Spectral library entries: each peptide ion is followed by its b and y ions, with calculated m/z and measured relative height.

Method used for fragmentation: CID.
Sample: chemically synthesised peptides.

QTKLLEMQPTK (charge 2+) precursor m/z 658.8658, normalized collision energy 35
230.11 7 b2
248.16 5 y2
302.66 15 y5^2+
345.21 68 y3
357.21 14 b6^2+
358.21 19 b3
367.18 49 y6^2+
471.29 27 b4
473.27 21 y4
480.27 4 y8^2+
535.29 11 b9^2+
544.31 78 y9^2+
584.38 18 b5
585.81 52 b10^2+
594.84 53 y10^2+
604.31 100 y5
713.42 27 b6
733.35 91 y6
844.46 11 b7
846.44 97 y7
959.52 85 y8
972.52 30 b8
1069.57 1 b9
1087.62 31 y9
1170.62 26 b10
1188.67 16 y10

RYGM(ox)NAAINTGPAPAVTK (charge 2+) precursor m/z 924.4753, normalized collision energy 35
320.17 2 b2
347.23 9 y3
377.19 1 b3
418.27 2 y4
421.24 1 y9^2+
478.26 1 y10^2+
504.24 1 b9^2+
515.32 75 y5
524.23 2 b4
570.32 1 y12^2+
583.27 2 b11^2+
586.36 2 y6
605.84 1 y13^2+
638.27 4 b5
667.32 6 b13^2+
683.41 18 y7
709.31 8 b6
736.38 4 y15^2+
740.43 32 y8
751.36 12 b15^2+
780.35 14 b7
800.90 8 b16^2+
841.48 17 y9
846.42 3 y17^2+
851.42 5 b17^2+
955.52 25 y10
1007.47 22 b9
1068.60 11 y11
1108.52 25 b10
1139.64 7 y12
1165.54 24 b11
1210.68 5 y13
1262.59 2 b12
1324.72 3 y14
1333.63 100 b13
1430.68 1 b14
1471.76 1 y15
1501.72 12 b15
1528.78 2 y16
1600.79 21 b16
1691.84 1 y17
1701.84 3 b17

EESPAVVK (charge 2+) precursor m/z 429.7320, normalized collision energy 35
147.11 7 y1
246.18 100 y2
257.17 5 y5^2+
259.09 4 b2
300.69 9 y6^2+
345.25 8 y3
346.12 2 b3
365.21 3 y7^2+
416.29 4 y4
443.18 1 b4
513.34 18 y5
514.21 7 b5
600.37 12 y6
613.28 2 b6
712.35 2 b7
729.41 1 y7

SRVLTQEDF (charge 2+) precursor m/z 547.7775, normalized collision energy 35
166.09 17 y1
244.14 12 b2
279.17 1 b5^2+
281.11 31 y2
343.20 8 b6^2+
343.21 8 b3
407.72 7 b7^2+
410.16 18 y3
456.29 100 b4
465.24 77 b8^2+
504.26 2 y8^2+
557.34 31 b5
639.26 50 y5
685.40 52 b6
752.35 5 y6
814.44 52 b7
851.41 15 y7
929.47 64 b8

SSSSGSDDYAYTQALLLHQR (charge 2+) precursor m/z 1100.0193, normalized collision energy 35
349.14 1 b4
406.16 3 b5
440.24 48 y3
493.19 2 b6
553.32 62 y4
608.22 7 b7
621.85 3 y10^2+
657.37 2 y11^2+
666.40 76 y5
723.24 14 b8
738.90 14 y12^2+
779.49 54 y6
796.41 18 y13^2+
850.53 74 y7
853.93 7 y14^2+
886.31 10 b9
897.44 9 y15^2+
925.96 11 y16^2+
948.93 1 b18^2+
957.34 14 b10
969.47 18 y17^2+
978.58 54 y8
1012.96 39 b19^2+
1012.99 39 y18^2+
1056.50 10 y19^2+
1079.63 92 y9
1120.41 7 b11
1221.45 4 b12
1242.70 100 y10
1313.73 73 y11
1349.51 5 b13
1420.55 9 b14
1476.80 65 y12
1533.63 11 b15
1591.82 26 y13
1646.72 11 b16
1706.85 6 y14
1759.80 8 b17
1793.88 2 y15
1850.90 2 y16
1896.86 18 b18
1937.94 1 y17

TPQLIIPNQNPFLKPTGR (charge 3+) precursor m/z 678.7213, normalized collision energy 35
199.11 3 b2
232.14 2 y2
279.67 1 y5^2+
327.17 21 b3
333.19 2 y3
430.24 84 y4
440.25 61 b4
458.27 42 y8^2+
515.30 14 y9^2+
553.33 90 b5
558.34 33 y5
636.35 23 y11^2+
666.42 100 b6
671.42 22 y6
763.47 3 b7
802.96 4 b14^2+
818.49 16 y7
851.49 1 b15^2+
877.51 3 b8
902.01 5 b16^2+
915.54 68 y8
930.52 4 b17^2+
967.05 3 y17^2+
1005.57 3 b9
1029.58 13 y9
1119.62 4 b10
1157.64 2 y10
1271.69 1 y11
1363.74 1 b12
1368.74 5 y12
1476.82 2 b13
1594.91 1 y14

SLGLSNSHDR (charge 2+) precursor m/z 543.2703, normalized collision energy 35
175.12 8 y1
201.12 8 b2
258.14 20 b3
290.15 6 y2
358.16 5 y6^2+
371.23 6 b4
398.70 1 b8^2+
414.70 13 y7^2+
427.20 7 y3
443.21 100 y8^2+
456.21 2 b9^2+
458.26 5 b5
499.75 11 y9^2+
514.24 9 y4
572.30 1 b6
628.28 18 y5
659.34 2 b7
715.31 64 y6
796.39 4 b8
828.40 5 y7
885.42 39 y8
911.42 14 b9
998.50 1 y9

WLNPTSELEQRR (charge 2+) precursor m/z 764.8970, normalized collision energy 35
300.17 28 b2
331.22 4 y2
414.21 33 b3
459.24 78 y7^2+
459.28 78 y3
511.27 11 b4
558.29 98 y9^2+
588.32 9 y4
612.31 12 b5
615.32 100 y10^2+
671.86 52 y11^2+
677.84 16 b11^2+
699.35 17 b6
701.41 80 y5
828.39 11 b7
830.45 8 y6
917.48 13 y7
941.47 21 b8
1018.53 9 y8
1070.52 23 b9
1115.58 25 y9
1198.57 4 b10
1229.62 12 y10
1342.71 2 y11
1354.68 54 b11

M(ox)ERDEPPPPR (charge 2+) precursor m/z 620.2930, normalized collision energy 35
175.12 1 y1
272.17 1 y2
277.09 1 b2
282.17 1 y5^2+
339.13 1 b5^2+
346.69 1 y6^2+
369.22 5 y3
387.66 2 b6^2+
404.20 1 y7^2+
433.19 2 b3
436.18 4 b7^2+
466.28 3 y4
482.25 12 y8^2+
484.71 10 b8^2+
546.78 3 y9^2+
548.21 24 b4
563.33 100 y5
677.26 62 b5
692.37 21 y6
774.31 2 b6
807.40 4 y7
871.36 2 b7
968.41 1 b8
1065.47 1 b9
1092.54 1 y9

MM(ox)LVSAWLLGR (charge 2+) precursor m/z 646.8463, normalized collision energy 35
232.14 16 y2
279.08 29 b2
345.22 22 y3
358.22 1 y6^2+
392.17 50 b3
451.27 1 y8^2+
458.31 22 y4
491.24 39 b4
578.27 8 b5
581.33 9 y10^2+
644.39 1 y5
649.30 1 b6
715.42 21 y6
802.46 100 y7
835.38 10 b7
901.53 60 y8
948.47 11 b8
1014.61 58 y9
1061.55 17 b9
1118.57 4 b10
1161.64 1 y10